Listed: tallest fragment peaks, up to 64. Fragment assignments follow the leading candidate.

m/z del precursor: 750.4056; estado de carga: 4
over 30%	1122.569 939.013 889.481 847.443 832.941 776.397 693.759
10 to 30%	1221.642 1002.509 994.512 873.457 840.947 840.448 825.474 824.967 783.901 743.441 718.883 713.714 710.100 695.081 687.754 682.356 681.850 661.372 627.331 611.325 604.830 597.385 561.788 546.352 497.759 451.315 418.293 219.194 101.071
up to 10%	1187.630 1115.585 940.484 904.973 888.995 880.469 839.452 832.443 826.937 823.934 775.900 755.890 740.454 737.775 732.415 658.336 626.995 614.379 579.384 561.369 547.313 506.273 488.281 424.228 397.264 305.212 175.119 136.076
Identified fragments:
m/z 175.119: y1 +R
m/z 397.264: y4 2+ +VSK(+304.21)
m/z 547.313: y7 2+ +NAD
m/z 604.830: y8 2+ +N(+0.98)
m/z 661.372: y9 2+ +I
m/z 718.883: y10 2+ +D
m/z 776.397: y11 2+ +D
m/z 832.941: y12 2+ +L
m/z 889.481: y13 2+ +L
m/z 939.013: y14 2+ +V
m/z 418.293: b1 +(+304.21)-I
m/z 546.352: b2 +Q
m/z 732.415: b4 +AD
m/z 847.443: b5 +D
m/z 994.512: b6 +F
m/z 1122.569: b7 +Q
m/z 1221.642: b8 +V
m/z 823.934: y12-H2O 2+
m/z 880.469: y13-H2O 2+
m/z 101.071: imm(Q)
m/z 305.212: intact tag
Hits:
1) (+304.21)-IQADDFQVLLDDIN(+0.98)NADVSK(+304.21)R	probable, 85%
2) (+304.21)-IQADDFQVLLDDINN(+0.98)ADVSK(+304.21)R	outside chance, 15%
Same sequence; the site is what is uncertain.
PTMs: an iTRAQ 8-plex tag on the N-terminus, deamidation on N14 and an iTRAQ 8-plex tag on K20 | Chemical formula: C116[13C]14H212N34[15N]2O44 | Precursor mass error: +2.1 ppm | Matched intensity: 52% | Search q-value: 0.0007 | Source protein: AAA+ ATPase domain-containing protein (PHATRDRAFT_42728, B7FPB9) | Location: 482-502 | Species: Phaeodactylum tricornutum | Residues the ladder does not order: A3-D4, N15-D17, V18-K20

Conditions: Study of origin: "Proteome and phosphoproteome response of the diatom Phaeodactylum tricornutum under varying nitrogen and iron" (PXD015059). The biological material was derived from Phaeodactylum tricornutum. Digestion was done with trypsin. Data acquired on LTQ Orbitrap Velos.